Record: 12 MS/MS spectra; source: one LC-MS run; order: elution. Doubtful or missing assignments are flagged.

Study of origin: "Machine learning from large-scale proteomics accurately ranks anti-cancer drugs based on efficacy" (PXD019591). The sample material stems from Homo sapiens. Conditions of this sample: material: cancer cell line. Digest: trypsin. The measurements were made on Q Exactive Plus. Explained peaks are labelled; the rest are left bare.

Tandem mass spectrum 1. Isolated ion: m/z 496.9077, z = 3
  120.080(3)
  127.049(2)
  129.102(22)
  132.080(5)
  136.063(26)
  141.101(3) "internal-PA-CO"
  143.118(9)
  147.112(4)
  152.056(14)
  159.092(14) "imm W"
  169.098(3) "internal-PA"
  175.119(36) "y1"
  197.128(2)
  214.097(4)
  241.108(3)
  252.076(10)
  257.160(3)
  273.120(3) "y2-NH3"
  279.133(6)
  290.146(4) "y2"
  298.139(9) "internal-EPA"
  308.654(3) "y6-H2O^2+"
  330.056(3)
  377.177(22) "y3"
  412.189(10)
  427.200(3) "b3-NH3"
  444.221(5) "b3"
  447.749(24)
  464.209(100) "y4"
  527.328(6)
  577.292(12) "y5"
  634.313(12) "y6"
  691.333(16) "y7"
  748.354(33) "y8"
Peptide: WKEPAEGGGLSSDR [98%]

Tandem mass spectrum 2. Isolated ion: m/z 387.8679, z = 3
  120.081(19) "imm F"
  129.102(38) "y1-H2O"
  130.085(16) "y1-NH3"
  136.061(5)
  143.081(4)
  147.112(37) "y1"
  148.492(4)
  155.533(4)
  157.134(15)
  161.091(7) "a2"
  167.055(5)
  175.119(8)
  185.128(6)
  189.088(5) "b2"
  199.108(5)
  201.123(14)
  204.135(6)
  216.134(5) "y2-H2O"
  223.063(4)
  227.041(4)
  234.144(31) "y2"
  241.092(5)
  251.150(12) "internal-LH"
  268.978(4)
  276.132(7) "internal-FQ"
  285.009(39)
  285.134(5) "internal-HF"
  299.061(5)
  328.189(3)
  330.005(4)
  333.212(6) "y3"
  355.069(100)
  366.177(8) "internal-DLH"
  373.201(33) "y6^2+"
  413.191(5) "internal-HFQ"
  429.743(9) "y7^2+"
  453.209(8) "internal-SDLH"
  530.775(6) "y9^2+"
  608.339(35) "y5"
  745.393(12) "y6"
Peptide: TSDLHFQVSK [99%]

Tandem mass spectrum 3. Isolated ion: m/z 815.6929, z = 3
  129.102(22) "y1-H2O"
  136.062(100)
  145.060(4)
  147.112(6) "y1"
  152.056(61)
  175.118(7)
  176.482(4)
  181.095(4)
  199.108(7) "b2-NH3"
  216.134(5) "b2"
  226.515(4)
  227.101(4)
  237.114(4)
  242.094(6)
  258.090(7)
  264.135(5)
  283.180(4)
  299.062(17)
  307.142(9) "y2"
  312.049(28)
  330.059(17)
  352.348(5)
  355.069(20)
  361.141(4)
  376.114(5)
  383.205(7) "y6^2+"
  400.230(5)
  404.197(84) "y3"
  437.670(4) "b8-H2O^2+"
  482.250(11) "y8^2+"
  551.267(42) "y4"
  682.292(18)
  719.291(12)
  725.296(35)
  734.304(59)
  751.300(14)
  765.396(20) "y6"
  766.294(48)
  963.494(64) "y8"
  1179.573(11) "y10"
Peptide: KSS[+79.9663]PSHSTTSGETDPTTIFPC[+57.0215]K [45%]; else KSSPS[+79.9663]HSTTSGETDPTTIFPC[+57.0215]K [10%]; else KSSPSHSTTS[+79.9663]GETDPTTIFPC[+57.0215]K [10%]; else KSSPSHS[+79.9663]TTSGETDPTTIFPC[+57.0215]K [10%]

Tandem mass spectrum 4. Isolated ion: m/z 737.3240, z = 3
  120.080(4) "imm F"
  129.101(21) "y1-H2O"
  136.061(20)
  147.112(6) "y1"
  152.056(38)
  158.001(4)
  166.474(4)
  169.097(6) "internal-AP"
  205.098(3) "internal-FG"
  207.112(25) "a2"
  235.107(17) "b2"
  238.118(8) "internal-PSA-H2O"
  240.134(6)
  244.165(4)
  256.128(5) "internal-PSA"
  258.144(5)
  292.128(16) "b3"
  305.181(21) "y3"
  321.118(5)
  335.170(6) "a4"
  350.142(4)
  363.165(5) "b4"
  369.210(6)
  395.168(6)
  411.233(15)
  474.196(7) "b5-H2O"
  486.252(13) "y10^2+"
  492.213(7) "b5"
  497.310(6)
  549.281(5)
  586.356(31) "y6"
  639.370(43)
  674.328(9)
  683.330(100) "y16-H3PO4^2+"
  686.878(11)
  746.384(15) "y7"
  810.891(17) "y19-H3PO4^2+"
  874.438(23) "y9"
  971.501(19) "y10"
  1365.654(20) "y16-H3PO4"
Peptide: SFGAEPSAPGGGGS[+79.9663]PGAC[+57.0215]PALGTK [99%]

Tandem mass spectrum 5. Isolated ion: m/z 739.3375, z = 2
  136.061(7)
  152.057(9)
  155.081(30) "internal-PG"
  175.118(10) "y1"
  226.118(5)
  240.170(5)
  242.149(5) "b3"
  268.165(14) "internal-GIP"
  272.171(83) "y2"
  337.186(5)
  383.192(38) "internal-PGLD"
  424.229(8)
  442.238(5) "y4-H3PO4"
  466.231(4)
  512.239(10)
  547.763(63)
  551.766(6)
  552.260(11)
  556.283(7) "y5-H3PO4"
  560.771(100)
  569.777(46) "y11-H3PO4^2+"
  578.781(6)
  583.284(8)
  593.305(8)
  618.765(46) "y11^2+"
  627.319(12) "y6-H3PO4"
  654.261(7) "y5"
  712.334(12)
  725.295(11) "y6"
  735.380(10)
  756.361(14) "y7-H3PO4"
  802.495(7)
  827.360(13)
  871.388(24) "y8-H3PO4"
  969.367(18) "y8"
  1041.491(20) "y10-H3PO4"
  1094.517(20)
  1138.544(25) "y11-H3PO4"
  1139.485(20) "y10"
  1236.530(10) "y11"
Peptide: AGIPGLDEANTS[+79.9663]PR [95%]

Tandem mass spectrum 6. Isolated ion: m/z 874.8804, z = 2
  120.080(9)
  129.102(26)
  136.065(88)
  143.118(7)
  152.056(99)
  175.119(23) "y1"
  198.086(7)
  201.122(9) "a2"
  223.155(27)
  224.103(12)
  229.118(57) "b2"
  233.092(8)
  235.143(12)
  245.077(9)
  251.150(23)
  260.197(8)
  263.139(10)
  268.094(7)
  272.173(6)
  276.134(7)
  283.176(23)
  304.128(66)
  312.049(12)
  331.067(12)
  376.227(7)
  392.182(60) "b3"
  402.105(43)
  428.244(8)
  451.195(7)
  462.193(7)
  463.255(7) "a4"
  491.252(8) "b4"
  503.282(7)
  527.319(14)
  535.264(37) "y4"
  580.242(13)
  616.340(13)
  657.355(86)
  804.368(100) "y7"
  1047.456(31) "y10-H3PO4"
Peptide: VEYVLS[+79.9663]SSPGDSC[+57.0215]LR [55%]; else VEYVLSSS[+79.9663]PGDSC[+57.0215]LR [30%]; else VEYVLSS[+79.9663]SPGDSC[+57.0215]LR [15%]

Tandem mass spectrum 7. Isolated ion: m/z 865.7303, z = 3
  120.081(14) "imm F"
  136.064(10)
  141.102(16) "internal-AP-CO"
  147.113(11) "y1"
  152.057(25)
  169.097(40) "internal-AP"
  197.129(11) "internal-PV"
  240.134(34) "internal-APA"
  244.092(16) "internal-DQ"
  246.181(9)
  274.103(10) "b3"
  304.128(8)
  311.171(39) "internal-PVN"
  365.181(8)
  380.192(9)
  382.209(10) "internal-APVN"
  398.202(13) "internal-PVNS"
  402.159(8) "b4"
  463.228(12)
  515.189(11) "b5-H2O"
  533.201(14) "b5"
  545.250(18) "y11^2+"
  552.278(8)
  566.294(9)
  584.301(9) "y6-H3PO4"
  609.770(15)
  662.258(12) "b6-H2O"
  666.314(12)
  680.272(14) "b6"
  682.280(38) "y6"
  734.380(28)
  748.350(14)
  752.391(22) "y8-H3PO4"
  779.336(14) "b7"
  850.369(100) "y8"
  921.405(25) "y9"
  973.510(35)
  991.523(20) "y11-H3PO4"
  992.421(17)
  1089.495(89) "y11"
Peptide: SADQMFVSAPVNSTAPAAPAPSSS[+79.9663]PK [65%]; else SADQMFVSAPVNSTAPAAPAPSS[+79.9663]SPK [20%]; else SADQMFVSAPVNSTAPAAPAPS[+79.9663]SSPK [5%]

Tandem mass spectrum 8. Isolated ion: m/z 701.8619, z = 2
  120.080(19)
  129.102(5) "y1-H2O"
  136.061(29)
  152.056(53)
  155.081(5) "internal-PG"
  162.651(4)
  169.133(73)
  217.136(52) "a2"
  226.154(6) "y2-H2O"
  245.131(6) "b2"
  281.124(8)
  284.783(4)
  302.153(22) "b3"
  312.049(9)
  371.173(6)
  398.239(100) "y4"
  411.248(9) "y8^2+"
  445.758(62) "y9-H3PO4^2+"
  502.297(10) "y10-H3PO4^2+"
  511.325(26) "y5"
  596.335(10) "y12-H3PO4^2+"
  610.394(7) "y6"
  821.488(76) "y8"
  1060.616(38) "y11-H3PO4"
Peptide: LMGLS[+79.9663]PNVLPGPK [99%]

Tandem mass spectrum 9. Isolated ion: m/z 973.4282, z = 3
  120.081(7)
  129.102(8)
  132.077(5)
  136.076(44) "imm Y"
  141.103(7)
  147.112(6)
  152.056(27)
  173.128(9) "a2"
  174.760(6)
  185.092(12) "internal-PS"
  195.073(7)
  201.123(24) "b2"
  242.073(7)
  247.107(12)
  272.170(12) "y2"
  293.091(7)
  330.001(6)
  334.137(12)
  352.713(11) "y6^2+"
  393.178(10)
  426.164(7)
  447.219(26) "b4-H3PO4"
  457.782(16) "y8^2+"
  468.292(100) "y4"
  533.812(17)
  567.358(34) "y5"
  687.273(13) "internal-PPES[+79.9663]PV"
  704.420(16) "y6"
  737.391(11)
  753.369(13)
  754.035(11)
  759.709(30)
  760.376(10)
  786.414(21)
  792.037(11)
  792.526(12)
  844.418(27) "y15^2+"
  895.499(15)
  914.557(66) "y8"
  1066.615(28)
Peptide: ISYT[+79.9663]PPES[+79.9663]PVPSYASST[+79.9663]PLHVPVPR [20%]; else ISYT[+79.9663]PPES[+79.9663]PVPSYAS[+79.9663]STPLHVPVPR [20%]; else ISYT[+79.9663]PPES[+79.9663]PVPSYASS[+79.9663]TPLHVPVPR [10%]; else ISYT[+79.9663]PPES[+79.9663]PVPSY[+79.9663]ASSTPLHVPVPR [10%]

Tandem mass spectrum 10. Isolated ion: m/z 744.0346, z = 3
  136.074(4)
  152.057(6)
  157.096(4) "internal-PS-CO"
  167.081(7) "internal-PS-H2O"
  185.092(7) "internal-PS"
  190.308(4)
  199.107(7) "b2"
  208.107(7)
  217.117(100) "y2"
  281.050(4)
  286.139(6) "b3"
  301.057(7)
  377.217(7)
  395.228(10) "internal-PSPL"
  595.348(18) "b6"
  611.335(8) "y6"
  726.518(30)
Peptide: TPSPLVLEGTIEQSS[+79.9663]PPLSPT [55%]; else TPSPLVLEGTIEQS[+79.9663]SPPLSPT [15%]; else TPSPLVLEGTIEQSSPPLS[+79.9663]PT [10%]; else TPSPLVLEGT[+79.9663]IEQSSPPLSPT [5%]

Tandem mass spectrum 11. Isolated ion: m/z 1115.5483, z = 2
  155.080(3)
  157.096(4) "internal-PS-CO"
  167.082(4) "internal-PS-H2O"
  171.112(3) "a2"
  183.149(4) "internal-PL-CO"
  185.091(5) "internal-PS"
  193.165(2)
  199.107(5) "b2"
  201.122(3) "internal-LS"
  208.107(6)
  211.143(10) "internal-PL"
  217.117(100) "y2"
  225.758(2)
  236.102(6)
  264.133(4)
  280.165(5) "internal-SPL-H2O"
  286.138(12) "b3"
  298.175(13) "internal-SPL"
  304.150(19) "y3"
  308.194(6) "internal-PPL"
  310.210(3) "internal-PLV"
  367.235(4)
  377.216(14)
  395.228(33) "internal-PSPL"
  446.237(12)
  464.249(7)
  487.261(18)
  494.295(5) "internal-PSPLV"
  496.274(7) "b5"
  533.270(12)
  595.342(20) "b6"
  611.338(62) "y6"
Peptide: TPSPLVLEGTIEQSS[+79.9663]PPLSPT [65%]; else TPSPLVLEGTIEQS[+79.9663]SPPLSPT [15%]; else TPSPLVLEGT[+79.9663]IEQSSPPLSPT [5%]

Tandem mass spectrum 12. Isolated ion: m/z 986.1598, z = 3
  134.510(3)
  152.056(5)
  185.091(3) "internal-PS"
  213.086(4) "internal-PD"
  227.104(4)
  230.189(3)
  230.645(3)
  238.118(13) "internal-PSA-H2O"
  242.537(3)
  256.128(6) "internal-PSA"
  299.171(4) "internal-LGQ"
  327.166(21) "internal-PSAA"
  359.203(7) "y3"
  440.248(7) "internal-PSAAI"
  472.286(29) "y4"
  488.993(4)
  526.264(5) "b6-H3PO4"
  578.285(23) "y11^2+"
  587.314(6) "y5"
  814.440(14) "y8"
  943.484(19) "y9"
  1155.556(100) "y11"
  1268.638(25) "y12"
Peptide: SAS[+79.9663]LGQLNEVGLPSAAILPDEGAVDLPSR [40%]; else S[+79.9663]ASLGQLNEVGLPSAAILPDEGAVDLPSR [30%]; else SASLGQLNEVGLPS[+79.9663]AAILPDEGAVDLPSR [15%]